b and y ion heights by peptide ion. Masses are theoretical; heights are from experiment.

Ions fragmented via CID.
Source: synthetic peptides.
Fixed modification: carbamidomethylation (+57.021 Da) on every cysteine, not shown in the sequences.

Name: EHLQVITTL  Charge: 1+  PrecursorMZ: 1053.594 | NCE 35
(334.197,1) (y3)
(380.193,8) (b3)
(447.281,1) (y4)
(508.251,16) (b4)
(546.350,1) (y5)
(607.320,54) (b5)
(674.408,12) (y6)
(720.404,100) (b6)
(787.492,3) (y7)
(821.452,41) (b7)
(922.499,72) (b8)
(924.551,3) (y8)

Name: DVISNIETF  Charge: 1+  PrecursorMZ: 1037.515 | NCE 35
(328.187,4) (b3)
(396.177,3) (y3)
(415.219,2) (b4)
(509.261,3) (y4)
(529.262,11) (b5)
(623.304,12) (y5)
(642.346,100) (b6)
(710.336,21) (y6)
(771.388,58) (b7)
(823.420,19) (y7)
(872.436,97) (b8)
(922.488,1) (y8)

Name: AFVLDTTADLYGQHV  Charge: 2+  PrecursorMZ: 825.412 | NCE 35
(255.145,8) (y2)
(318.181,21) (b3)
(383.204,3) (y3)
(416.203,3) (y7++)
(431.265,17) (b4)
(440.225,46) (y4)
(502.246,14) (y9++)
(546.292,13) (b5)
(603.289,100) (y5)
(610.283,14) (y11++)
(647.340,26) (b6)
(666.825,67) (y12++)
(716.359,72) (y13++)
(716.373,72) (y6)
(748.388,35) (b7)
(766.873,96) (b14++)
(831.400,32) (y7)
(902.437,76) (y8)
(934.452,14) (b9)
(1003.484,64) (y9)
(1047.536,52) (b10)
(1104.532,57) (y10)
(1210.599,30) (b11)
(1219.559,78) (y11)
(1267.620,4) (b12)
(1332.643,32) (y12)
(1395.679,5) (b13)
(1431.711,2) (y13)
(1532.738,1) (b14)

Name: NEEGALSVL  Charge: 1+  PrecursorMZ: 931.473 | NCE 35
(318.202,1) (y3)
(373.135,4) (b3)
(430.157,2) (b4)
(431.286,2) (y4)
(501.194,16) (b5)
(502.324,2) (y5)
(559.345,6) (y6)
(614.278,41) (b6)
(688.388,12) (y7)
(701.310,37) (b7)
(800.378,100) (b8)
(817.430,3) (y8)

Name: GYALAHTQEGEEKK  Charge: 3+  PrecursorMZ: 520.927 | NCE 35
(147.113,1) (y1)
(221.092,45) (b2)
(267.150,1) (y4++)
(275.208,13) (y2)
(292.129,39) (b3)
(295.661,5) (y5++)
(307.158,1) (b6++)
(357.682,1) (b7++)
(360.182,4) (y6++)
(404.250,4) (y3)
(405.213,9) (b4)
(421.711,3) (b8++)
(424.211,2) (y7++)
(474.735,7) (y8++)
(476.250,6) (b5)
(486.233,6) (b9++)
(514.743,2) (b10++)
(533.293,1) (y4)
(543.265,23) (y9++)
(578.783,69) (y10++)
(579.265,63) (b11++)
(590.314,9) (y5)
(613.309,2) (b6)
(635.325,100) (y11++)
(643.786,18) (b12++)
(707.833,6) (b13++)
(714.357,2) (b7)
(719.357,7) (y6)
(752.376,2) (y13++)
(842.416,2) (b8)
(847.416,2) (y7)
(948.463,3) (y8)
(971.458,3) (b9)
(1028.480,1) (b10)
(1085.522,1) (y9)
(1156.559,1) (y10)
(1157.522,1) (b11)
(1269.643,1) (y11)
(1286.565,1) (b12)

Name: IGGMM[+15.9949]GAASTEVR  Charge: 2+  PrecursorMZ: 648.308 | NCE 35
(228.134,4) (b3)
(274.187,17) (y2)
(359.175,4) (b4)
(367.196,1) (y7++)
(403.230,9) (y3)
(469.224,19) (y9++)
(504.278,20) (y4)
(506.210,9) (b5)
(534.744,20) (y10++)
(563.232,15) (b6)
(563.255,15) (y11++)
(591.310,75) (y5)
(634.269,9) (b7)
(662.347,69) (y6)
(705.306,11) (b8)
(733.384,23) (y7)
(790.405,100) (y8)
(792.338,5) (b9)
(893.386,1) (b10)
(937.441,49) (y9)
(1022.428,7) (b11)
(1068.481,2) (y10)
(1121.497,5) (b12)
(1125.503,4) (y11)
(1182.524,6) (y12)

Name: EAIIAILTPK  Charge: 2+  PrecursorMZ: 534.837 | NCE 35
(201.087,6) (b2)
(244.166,13) (y2)
(286.194,1) (y5++)
(314.171,5) (b3)
(345.213,39) (y3)
(378.255,4) (y7++)
(427.255,4) (b4)
(458.297,14) (y4)
(470.315,7) (y9++)
(498.292,100) (b5)
(571.381,17) (y5)
(611.376,5) (b6)
(642.419,26) (y6)
(724.460,23) (b7)
(755.503,11) (y7)
(825.508,18) (b8)
(868.587,5) (y8)
(922.561,2) (b9)
(939.624,2) (y9)